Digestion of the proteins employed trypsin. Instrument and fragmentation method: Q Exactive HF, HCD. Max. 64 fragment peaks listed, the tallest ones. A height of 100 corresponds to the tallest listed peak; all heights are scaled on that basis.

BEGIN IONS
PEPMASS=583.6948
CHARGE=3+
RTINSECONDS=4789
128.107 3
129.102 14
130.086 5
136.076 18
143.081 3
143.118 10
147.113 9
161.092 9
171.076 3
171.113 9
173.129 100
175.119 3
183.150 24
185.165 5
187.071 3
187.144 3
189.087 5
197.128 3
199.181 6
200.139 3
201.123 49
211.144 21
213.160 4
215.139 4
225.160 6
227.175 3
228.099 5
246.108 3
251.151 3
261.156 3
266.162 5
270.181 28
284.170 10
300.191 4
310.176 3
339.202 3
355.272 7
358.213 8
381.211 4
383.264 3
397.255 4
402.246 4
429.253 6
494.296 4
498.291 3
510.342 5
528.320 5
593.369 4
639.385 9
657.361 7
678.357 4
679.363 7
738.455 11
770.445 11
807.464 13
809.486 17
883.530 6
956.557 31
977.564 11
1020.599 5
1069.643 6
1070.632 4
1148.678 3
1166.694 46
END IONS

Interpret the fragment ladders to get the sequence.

For the precursor at m/z 583.6948 in charge state 3+, the neutral mass is 1748.063 Da.

The y series goes from the C-terminus, and its starting value is water plus a proton (19.018):
y1 147.113: +128.095 = K
y2 284.170: +137.057 = H
y3 397.255: +113.085 = L/I
y4 510.342: +113.087 = L/I
y5 639.385: +129.043 = E
y6 738.455: +99.070 = V
y7 809.486: +71.031 = A
y8 956.557: +147.071 = F
y9 1069.643: +113.086 = L/I
y10 1166.694: +97.051 = P
Final y -> MH+: 582.38 = residues not identified by this step

For the b series, read from the N-terminus and start from a proton (1.007):
b2 201.123: +200.116 = a gap, perhaps L/I + S, or T + V
b3 300.191: +99.068 = V

b 300.191 plus y 1166.694 differs from the neutral mass plus two protons by 283.19 = residues not identified by this step

So far the sequence reads [200.116 Da]V[283.19 Da]PLFAVELLHK, with masses in place of the unread parts. Read L as L or I.

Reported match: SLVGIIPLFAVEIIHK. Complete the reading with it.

SL accounts for the 200.116 gap (calc. 200.116).
GII accounts for the 283.19 gap (calc. 283.190).
Total: 1748.060 Da calculated, 1748.063 Da from the precursor.

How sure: high, 99%
Fragment assignments:
147.113  y1
284.170  y2
397.255  y3
510.342  y4
639.385  y5
738.455  y6
809.486  y7
956.557  y8
1069.643  y9
1166.694  y10
201.123  b2
300.191  b3
129.102  y1-H2O
130.086  y1-NH3
266.162  y2-H2O
1148.678  y10-H2O
339.202  b4-H2O
173.129  a2
143.118  int. GI-CO
171.113  int. GI
183.150  int. IP-CO
185.165  int. LV-CO
199.181  int. II-CO
211.144  int. IP
213.160  int. LV
227.175  int. II
251.151  int. IH
270.181  int. LVG
358.213  int. PLF
383.264  int. LVGI
429.253  int. PLFA
528.320  int. PLFAV
657.361  int. PLFAVE